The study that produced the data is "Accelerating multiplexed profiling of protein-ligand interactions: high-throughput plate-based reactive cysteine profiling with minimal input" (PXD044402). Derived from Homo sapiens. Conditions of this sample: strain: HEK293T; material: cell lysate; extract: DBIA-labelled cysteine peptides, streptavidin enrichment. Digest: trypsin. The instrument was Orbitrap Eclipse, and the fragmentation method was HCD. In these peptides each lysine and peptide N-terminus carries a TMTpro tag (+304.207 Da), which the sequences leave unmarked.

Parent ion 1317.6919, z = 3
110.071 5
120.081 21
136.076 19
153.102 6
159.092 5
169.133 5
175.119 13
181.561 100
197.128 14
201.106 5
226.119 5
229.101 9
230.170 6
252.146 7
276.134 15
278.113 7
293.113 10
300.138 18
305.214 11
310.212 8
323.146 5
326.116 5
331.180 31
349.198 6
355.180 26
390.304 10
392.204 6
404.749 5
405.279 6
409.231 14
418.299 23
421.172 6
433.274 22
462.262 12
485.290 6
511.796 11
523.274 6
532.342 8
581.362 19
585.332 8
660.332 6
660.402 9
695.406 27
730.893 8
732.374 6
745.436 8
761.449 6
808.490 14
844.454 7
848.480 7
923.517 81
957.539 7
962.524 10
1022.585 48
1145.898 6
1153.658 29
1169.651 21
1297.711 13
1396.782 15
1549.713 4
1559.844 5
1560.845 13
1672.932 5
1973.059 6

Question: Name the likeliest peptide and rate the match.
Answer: LYNLDVFQYELYNPMALYGSVPVLLAHNPHR
Estimated confidence: firm

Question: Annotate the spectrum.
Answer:
| m/z | ion |
|---|---|
| 110.071 | imm H |
| 120.081 | imm F |
| 136.076 | imm Y |
| 169.133 | int(VP-CO) |
| 175.119 | y1+ |
| 197.128 | int(VP) |
| 201.106 | int(PM-CO) |
| 229.101 | int(PM) |
| 276.134 | int(FQ) |
| 278.113 | int(YN) |
| 293.113 | int(YE) |
| 300.138 | int(PMA) |
| 305.214 | tag ion |
| 310.212 | int(PVL) |
| 323.146 | int(AHN) |
| 390.304 | a1+ |
| 392.204 | y3-NH3+ |
| 409.231 | y3+ |
| 418.299 | b1+ |
| 421.172 | int(QYE) |
| 523.274 | y4+ |
| 581.362 | b2+ |
| 660.332 | y5+ |
| 695.406 | b3+ |
| 808.490 | b4+ |
| 844.454 | y7+ |
| 923.517 | b5+ |
| 957.539 | y8+ |
| 1022.585 | b6+ |
| 1153.658 | y10+ |
| 1169.651 | b7+ |
| 1297.711 | b8+ |
| 1396.782 | y13+ |
| 1559.844 | y14+ |
| 1672.932 | y15+ |

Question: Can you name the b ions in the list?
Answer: b1, b2, b3, b4, b5, b6, b7 and b8.

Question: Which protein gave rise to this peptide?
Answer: Neutral alpha-glucosidase AB (GANAB, Q14697), residues 279 to 309.

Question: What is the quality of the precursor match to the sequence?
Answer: m/z (calc) = 1317.6911; error = +0.6 ppm.